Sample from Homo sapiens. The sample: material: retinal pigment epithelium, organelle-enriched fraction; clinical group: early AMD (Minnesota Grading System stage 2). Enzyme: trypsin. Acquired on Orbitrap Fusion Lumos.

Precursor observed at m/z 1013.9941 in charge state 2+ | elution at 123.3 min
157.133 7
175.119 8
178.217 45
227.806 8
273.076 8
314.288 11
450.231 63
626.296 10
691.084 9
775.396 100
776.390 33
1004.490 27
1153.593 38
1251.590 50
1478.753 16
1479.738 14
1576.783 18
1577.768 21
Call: SFQSNVLFAEAGPDFELR, 0.55
Measured neutral mass: 2025.974 Da
Annotated peaks: 175.119 [y(1)], 626.296 [y(11)++], 776.390 [b(7)], 1251.590 [b(12)], 1577.768 [y(14)]